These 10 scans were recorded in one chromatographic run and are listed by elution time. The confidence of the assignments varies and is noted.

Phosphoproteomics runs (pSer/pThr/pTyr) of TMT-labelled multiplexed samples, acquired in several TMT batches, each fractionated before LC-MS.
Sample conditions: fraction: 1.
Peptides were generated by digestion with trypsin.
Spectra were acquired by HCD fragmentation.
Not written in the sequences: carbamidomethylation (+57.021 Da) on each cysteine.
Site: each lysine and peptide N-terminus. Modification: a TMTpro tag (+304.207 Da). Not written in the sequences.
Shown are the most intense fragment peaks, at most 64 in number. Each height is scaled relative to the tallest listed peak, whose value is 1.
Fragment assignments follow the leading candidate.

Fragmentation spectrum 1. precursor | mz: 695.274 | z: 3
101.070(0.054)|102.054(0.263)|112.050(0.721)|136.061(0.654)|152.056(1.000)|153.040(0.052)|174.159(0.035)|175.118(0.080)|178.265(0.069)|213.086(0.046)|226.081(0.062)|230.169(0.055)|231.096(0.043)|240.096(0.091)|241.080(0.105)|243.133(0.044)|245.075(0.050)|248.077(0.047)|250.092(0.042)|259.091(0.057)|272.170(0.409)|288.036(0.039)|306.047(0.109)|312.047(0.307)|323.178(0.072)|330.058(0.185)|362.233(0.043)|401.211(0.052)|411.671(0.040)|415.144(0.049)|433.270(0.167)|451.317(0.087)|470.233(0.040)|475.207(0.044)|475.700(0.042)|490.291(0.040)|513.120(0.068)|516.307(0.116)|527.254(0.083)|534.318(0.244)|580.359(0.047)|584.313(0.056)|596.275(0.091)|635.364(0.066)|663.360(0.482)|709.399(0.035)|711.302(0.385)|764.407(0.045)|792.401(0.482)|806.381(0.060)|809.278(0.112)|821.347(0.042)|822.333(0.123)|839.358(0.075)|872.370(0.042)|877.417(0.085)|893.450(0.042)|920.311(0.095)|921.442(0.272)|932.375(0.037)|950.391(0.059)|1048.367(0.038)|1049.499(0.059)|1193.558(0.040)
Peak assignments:
y1 175.118
y2 272.170
y3 401.211
b1 362.233
b2 433.270
b3 534.318
b4 663.360
b5 792.401
b6 921.442
b7 1049.499
y4-98 470.233
y5-98 527.254
y7-98 809.278
b3-18 516.307
a4 635.364
a5 764.407
a6 893.450
imm Q 101.070
imm E 102.054
Top candidate: GATEEEQQDS[Phospho]GS[Phospho]EPR [0.95]
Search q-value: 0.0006 | Neutral mass: 2082.800 Da

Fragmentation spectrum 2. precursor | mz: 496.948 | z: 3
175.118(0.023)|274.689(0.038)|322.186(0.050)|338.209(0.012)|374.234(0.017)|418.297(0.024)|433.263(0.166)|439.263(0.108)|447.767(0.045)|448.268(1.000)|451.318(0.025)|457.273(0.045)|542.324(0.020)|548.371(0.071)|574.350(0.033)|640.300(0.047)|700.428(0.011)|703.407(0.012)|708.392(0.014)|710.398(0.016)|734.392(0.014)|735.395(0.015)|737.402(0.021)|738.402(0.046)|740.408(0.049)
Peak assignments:
y1 451.318
y2 548.371
y2^2+ 274.689
b3 640.300
b3-98 542.324
Top candidate: S[Phospho]PALSTPK [0.30]
Neutral mass: 1487.822 Da

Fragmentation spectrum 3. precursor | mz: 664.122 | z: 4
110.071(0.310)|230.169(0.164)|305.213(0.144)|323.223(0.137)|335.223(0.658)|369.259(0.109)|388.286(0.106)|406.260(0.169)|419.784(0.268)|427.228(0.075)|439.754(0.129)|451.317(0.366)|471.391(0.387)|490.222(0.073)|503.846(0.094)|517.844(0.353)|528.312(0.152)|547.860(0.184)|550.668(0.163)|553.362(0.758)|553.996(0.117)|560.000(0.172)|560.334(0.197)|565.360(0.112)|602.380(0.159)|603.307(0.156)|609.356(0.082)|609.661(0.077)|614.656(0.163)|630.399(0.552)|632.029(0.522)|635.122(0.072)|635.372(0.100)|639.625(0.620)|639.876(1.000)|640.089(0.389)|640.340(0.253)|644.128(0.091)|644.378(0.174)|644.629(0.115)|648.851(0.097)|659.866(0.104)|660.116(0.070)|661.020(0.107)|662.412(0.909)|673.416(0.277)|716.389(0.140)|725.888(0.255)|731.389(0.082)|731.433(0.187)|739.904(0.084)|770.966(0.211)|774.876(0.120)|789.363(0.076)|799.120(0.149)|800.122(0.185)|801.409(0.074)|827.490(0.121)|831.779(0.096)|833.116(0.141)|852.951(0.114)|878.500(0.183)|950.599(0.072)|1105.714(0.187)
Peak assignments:
y1 451.317
y2 565.360
y3 662.412
y11^2+ 774.876
b1^2+ 369.259
b2^2+ 419.784
b4^2+ 517.844
b5 1105.714
b5^2+ 553.362
b7^2+ 630.399
b10^2+ 770.966
b11^3+ 560.000
y4-98 731.433
y5-98 878.500
y5-98^2+ 439.754
y9-98^2+ 648.851
y11-98^2+ 725.888
precursor-98^4+ 639.625
precursor-17^4+ 659.866
imm H 110.071
intact tag 305.213
b11^3+ 13C 560.334
precursor-98^4+ 13C 639.876
precursor-17^4+ 13C 660.116
Top candidate: KTPVAPGPPSHFS[Phospho]PNK [0.99]
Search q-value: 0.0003 | Neutral mass: 2652.459 Da

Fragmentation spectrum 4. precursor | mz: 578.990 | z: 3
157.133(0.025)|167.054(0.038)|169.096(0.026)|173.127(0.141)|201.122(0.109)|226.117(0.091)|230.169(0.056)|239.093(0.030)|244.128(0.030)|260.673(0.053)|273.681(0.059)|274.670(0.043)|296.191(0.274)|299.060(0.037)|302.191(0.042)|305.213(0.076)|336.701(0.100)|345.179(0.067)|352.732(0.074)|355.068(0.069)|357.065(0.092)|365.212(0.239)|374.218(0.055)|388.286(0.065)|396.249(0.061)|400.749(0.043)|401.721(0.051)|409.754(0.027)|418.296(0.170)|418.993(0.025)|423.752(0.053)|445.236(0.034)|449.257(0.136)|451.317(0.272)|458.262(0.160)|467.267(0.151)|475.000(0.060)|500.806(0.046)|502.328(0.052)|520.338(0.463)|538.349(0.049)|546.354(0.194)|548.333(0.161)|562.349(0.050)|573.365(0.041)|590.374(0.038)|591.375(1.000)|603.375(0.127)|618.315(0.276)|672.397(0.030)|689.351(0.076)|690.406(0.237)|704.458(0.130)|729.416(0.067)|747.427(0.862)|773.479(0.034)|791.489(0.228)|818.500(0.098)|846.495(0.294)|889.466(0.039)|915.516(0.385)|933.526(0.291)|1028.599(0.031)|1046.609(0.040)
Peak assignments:
y1 451.317
y2 618.315
y3 689.351
y3^2+ 345.179
y4^2+ 401.721
y5 889.466
y5^2+ 445.236
b1 418.296
b2 546.354
b3 603.375
b4 690.406
b5 747.427
b6 846.495
b7 933.526
b8 1046.609
y2-98 520.338
y2-98^2+ 260.673
y3-98 591.375
y3-98^2+ 296.191
y4-98 704.458
y4-98^2+ 352.732
y5-98 791.489
y5-98^2+ 396.249
b4-18 672.397
b5-18 729.416
b7-18 915.516
b8-18 1028.599
a6 818.500
int SL-28 173.127
int SL 201.122
int SGV-18 226.117
int SGV 244.128
intact tag 305.213
Top candidate: LQGSGVSLAS[Phospho]K [0.99]
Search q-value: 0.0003 | Neutral mass: 1733.948 Da

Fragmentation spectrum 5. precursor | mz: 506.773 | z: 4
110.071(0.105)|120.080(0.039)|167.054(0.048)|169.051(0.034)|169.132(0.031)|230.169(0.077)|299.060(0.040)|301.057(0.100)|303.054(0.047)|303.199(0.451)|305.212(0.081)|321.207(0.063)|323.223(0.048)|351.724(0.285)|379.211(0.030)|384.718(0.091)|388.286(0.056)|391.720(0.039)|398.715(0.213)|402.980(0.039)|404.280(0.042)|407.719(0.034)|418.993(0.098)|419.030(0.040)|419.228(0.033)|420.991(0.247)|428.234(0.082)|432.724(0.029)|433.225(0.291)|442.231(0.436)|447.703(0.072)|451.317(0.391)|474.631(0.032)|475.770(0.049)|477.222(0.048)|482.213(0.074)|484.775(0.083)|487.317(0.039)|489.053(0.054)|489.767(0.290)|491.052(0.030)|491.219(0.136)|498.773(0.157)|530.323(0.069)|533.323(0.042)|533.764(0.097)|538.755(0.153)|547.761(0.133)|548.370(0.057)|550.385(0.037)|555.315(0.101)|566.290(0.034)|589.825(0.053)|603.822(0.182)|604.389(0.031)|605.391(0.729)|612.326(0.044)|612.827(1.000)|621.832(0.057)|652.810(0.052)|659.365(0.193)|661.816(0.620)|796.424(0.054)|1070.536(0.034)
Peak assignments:
y1 451.317
y3 605.391
y3^2+ 303.199
y4^2+ 351.724
b1 404.280
b5^2+ 447.703
b6^2+ 491.219
b7^2+ 547.761
b9^2+ 661.816
b3-98 530.323
b4-98 659.365
b5-98 796.424
b5-98^2+ 398.715
b6-98^2+ 442.231
b6-18^2+ 482.213
b7-98^2+ 498.773
b7-18^2+ 538.755
b8-98^2+ 555.315
b9-98^2+ 612.827
b9-18^2+ 652.810
imm H 110.071
intact tag 305.212
Top candidate: VGS[Phospho]EHSLLDPPGK [0.98]
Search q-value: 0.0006 | Neutral mass: 2023.063 Da

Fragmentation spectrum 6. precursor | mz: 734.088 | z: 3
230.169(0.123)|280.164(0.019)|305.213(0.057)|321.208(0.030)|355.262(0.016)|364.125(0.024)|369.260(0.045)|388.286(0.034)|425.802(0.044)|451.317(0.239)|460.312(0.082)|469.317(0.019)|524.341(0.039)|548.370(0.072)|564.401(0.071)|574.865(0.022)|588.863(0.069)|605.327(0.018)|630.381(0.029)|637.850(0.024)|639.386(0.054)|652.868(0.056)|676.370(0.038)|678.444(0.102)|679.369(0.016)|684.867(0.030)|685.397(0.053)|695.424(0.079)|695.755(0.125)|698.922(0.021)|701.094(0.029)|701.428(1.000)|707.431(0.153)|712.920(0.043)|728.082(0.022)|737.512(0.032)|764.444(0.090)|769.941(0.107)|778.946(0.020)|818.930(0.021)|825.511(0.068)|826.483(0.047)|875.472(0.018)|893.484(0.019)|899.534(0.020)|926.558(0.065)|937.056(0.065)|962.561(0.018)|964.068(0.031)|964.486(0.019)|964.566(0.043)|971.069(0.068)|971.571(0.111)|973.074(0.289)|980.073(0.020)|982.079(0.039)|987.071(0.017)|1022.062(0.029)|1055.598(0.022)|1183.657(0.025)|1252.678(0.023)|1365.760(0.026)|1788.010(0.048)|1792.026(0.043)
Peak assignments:
y1 451.317
y2 564.401
y3 678.444
y4 825.511
y5 926.558
y6 1055.598
y7 1183.657
b1 737.512
b1^2+ 369.260
b2^2+ 425.802
b5^2+ 637.850
b8^2+ 818.930
b9^2+ 875.472
y8-98 1252.678
y9-98 1365.760
b3-98^2+ 460.312
b4-98^2+ 524.341
b5-98^2+ 588.863
b6-98^2+ 639.386
b6-18^2+ 679.369
b7-98^2+ 712.920
b8-98^2+ 769.941
b9-98^2+ 826.483
precursor-98^3+ 701.428
precursor-18^3+ 728.082
intact tag 305.213
Top candidate: KLS[Phospho]QETFNIK [0.99]
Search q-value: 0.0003 | Neutral mass: 2199.242 Da

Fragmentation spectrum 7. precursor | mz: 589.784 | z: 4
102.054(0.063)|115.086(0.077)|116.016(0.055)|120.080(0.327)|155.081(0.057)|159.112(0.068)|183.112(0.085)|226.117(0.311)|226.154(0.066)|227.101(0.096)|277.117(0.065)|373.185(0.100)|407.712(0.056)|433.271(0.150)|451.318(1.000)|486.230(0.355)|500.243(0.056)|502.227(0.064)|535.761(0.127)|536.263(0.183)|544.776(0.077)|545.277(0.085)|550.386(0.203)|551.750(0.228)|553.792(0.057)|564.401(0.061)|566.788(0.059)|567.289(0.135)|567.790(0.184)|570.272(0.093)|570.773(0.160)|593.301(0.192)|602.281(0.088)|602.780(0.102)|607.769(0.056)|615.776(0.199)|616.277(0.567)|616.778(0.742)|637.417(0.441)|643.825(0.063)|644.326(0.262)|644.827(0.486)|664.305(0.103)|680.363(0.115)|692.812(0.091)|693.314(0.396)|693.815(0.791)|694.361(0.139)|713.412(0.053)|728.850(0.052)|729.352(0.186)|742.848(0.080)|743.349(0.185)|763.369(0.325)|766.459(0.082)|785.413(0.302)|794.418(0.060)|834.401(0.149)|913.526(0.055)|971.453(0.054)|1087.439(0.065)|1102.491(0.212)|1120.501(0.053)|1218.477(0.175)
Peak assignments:
y1 451.318
y2 550.386
y3 637.417
y4 766.459
y5 913.526
b2 433.271
b3 593.301
b7 1087.439
b8 1218.477
b5-98 763.369
b8-98 1120.501
int PQF 373.185
int PQFE 502.227
imm E 102.054
imm F 120.080
Top candidate: GACST[Phospho]PEMPQFESVK [0.50] / GACS[Phospho]TPEMPQFESVK [0.45]
Localization is not certain.
Neutral mass: 2355.107 Da

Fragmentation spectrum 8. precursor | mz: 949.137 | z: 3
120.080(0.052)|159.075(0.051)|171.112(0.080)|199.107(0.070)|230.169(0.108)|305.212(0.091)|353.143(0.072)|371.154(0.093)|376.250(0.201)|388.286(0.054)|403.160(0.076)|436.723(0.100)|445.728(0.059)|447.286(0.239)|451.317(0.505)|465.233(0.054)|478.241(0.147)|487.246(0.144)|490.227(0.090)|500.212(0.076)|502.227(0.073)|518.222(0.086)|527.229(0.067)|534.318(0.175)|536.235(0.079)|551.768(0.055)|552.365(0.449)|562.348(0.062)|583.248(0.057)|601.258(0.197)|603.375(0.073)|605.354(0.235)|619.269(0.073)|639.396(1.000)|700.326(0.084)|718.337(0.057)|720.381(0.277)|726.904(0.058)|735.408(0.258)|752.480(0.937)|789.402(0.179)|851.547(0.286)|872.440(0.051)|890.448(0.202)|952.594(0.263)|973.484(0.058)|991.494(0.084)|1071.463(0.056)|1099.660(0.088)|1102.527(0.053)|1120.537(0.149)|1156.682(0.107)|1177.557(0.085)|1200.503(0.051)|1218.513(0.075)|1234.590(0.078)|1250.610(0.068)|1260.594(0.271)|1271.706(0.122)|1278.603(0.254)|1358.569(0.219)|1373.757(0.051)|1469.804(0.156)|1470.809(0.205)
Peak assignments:
y1 451.317
y2 552.365
y3 639.396
y4 752.480
y5 851.547
y6 952.594
y7 1099.660
y8 1156.682
y9 1271.706
y11 1469.804
y11^2+ 735.408
b1 376.250
b2 447.286
b3 534.318
b4 605.354
b5 720.381
b9 1218.513
b6-98 789.402
b7-98 890.448
b8-98 991.494
b8-18 1071.463
b9-98 1120.537
b9-18 1200.503
b10-98 1177.557
b11-98 1278.603
b11-18 1358.569
int AS 159.075
int TP-28 171.112
int TP 199.107
int PTDG 371.154
int PTDGF 518.222
int PTDGFT 619.269
imm F 120.080
intact tag 305.212
y11 13C 1470.809
Top candidate: AASADS[Phospho]TTEGTPTDGFTVLSTK [0.90] / AASADST[Phospho]TEGTPTDGFTVLSTK [0.05]
Localization is not certain.
Neutral mass: 2844.389 Da

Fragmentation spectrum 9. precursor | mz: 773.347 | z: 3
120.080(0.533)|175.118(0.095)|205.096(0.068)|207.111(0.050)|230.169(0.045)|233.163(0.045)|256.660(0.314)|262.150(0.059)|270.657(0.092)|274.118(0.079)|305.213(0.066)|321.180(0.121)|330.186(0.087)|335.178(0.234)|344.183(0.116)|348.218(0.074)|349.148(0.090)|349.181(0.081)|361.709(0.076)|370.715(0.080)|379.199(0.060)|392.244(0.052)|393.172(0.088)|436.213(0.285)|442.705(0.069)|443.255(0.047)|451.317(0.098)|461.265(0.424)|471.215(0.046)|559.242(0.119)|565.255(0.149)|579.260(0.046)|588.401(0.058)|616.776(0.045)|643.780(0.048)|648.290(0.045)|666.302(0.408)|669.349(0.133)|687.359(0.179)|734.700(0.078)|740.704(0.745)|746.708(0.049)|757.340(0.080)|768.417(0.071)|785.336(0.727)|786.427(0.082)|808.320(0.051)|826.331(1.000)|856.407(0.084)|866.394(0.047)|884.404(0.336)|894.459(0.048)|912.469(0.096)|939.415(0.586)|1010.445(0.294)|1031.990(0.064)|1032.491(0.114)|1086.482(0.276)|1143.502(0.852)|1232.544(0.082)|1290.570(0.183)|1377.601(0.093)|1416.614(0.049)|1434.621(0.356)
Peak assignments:
y1 175.118
y2 262.150
y3 349.181
y4 436.213
y5 565.255
y6 666.302
y7 826.331
y8 939.415
y9 1086.482
y10 1143.502
y11 1290.570
y12 1377.601
y13 1434.621
b1 392.244
b2 559.242
b4 785.336
b5 884.404
b9 1232.544
y6-18 648.290
y7-18 808.320
y13-18 1416.614
b2-98 461.265
b4-98 687.359
b5-98 786.427
b5-18 866.394
b7-18 1010.445
a4 757.340
a5 856.407
int FG 205.096
int LC 274.118
int GSFG 349.148
imm F 120.080
intact tag 305.213
Top candidate: SS[Phospho]PEVGSFGFLCTESSSR [0.98]
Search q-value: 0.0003 | Neutral mass: 2317.019 Da

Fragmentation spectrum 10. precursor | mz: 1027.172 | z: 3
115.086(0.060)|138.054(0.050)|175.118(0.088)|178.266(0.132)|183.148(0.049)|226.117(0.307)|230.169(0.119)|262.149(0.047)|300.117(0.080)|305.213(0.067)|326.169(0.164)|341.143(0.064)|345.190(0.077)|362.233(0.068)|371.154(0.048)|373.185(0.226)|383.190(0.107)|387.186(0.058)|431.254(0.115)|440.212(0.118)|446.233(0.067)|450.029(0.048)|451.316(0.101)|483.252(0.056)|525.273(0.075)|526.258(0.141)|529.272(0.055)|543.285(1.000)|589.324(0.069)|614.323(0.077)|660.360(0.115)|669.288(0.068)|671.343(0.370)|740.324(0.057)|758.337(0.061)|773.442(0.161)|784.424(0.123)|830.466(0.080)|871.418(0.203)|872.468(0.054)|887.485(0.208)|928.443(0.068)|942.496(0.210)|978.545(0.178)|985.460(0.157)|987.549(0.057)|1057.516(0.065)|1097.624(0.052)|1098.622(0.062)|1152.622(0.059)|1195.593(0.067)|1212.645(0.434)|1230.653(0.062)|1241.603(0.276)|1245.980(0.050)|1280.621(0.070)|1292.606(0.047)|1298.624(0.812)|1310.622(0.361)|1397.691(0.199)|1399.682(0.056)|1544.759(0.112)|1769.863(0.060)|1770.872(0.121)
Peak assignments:
y1 175.118
y2 262.149
y4 446.233
y5 543.285
y6 614.323
y7 671.343
y8 784.424
y10 942.496
y11 1057.516
y13 1241.603
y14 1298.624
y15 1397.691
y16 1544.759
y18 1769.863
b1 362.233
b5 758.337
b6 871.418
b7 928.443
b8 985.460
b10 1195.593
b11 1310.622
y5-18 525.273
y5-17 526.258
y14-18 1280.621
b2-98 431.254
b4-98 589.324
b4-18 669.288
b5-98 660.360
b5-18 740.324
b6-98 773.442
b7-98 830.466
b8-98 887.485
b10-98 1097.624
b11-98 1212.645
b11-18 1292.606
int PQ 226.117
int PSD 300.117
int PLD 326.169
int DPQ 341.143
int PSDA 371.154
int PQF 373.185
int GPLD 383.190
int DASL 387.186
int PQFVG 529.272
intact tag 305.213
b10-98 13C 1098.622
y18 13C 1770.872
Top candidate: GS[Phospho]GTALGGPLDPQFVGPSDASLGAPPSSR [0.95]
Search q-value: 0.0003 | Neutral mass: 3078.494 Da